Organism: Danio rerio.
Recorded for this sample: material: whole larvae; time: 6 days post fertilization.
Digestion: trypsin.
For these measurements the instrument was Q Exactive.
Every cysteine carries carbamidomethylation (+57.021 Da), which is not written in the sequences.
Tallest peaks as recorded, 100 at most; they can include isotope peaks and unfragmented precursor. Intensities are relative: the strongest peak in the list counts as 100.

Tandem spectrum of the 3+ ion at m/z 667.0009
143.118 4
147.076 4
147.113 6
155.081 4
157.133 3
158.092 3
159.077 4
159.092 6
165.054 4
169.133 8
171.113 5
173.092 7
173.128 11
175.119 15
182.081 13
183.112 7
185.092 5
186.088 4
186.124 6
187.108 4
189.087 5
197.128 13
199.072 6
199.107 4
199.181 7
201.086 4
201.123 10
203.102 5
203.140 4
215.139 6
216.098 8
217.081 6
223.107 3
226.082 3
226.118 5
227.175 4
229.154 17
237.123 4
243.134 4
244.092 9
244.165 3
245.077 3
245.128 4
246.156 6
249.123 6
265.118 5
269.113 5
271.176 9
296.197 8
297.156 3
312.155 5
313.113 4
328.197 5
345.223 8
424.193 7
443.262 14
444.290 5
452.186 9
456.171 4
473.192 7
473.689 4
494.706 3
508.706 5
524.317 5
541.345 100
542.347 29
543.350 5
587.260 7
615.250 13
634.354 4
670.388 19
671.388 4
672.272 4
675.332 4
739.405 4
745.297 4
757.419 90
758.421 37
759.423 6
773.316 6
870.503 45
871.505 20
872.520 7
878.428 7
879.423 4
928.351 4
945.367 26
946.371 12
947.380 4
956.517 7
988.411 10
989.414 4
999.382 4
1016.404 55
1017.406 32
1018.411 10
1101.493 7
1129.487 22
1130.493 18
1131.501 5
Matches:
  AENHYGTGDAIISEPVVAR	99%
Modified residues: none
Chemical formula: C86H135N25O30
Theoretical neutral mass: 1997.9807 Da
Mass error: +0.1 ppm
Bonds covered: 15 of 18
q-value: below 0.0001
Protein: Titin isoform X1 (ttn.1, A0AC58GHJ4)
Protein positions: 13786-13804
Residues whose order the peaks leave open: A1-E2, N3-H4, G8-D9
Explained peaks:
y1	175.119
y2	246.156
y3	345.223
y4	444.290
y5	541.345
y5^2	271.176
y6	670.388
y7	757.419
y8	870.503
b2	201.086
b4	452.186
b5	615.250
b6	672.272
b7	773.316
b9	945.367
b9^2	473.192
b10	1016.404
b10^2	508.706
b11	1129.487
y1-17	158.092
y3-17	328.197
y5-17	524.317
y7-18	739.405
b10-17	999.382
a2	173.092
a4	424.193
a5	587.260
a10	988.411
a11	1101.493
int VA-28	143.118
int GT	159.077
int PV-28	169.133
int VA	171.113
int IS-28	173.128
int IS-18	183.112
int SE-28	189.087
int PV	197.128
int SE-18	199.072
int II-28	199.181
int IS	201.123
int GTG	216.098
int SE	217.081
int EN-18	226.082
int II	227.175
int EN	244.092
int PVV	296.197
y5 isotope	542.347
y5 2nd isotope	543.350
y6 isotope	671.388
y7 isotope	758.421
y7 2nd isotope	759.423
y8 isotope	871.505
b9 isotope	946.371
b9 2nd isotope	947.380
a10 isotope	989.414
b10 isotope	1017.406
b10 2nd isotope	1018.411
b11 isotope	1130.493
b11 2nd isotope	1131.501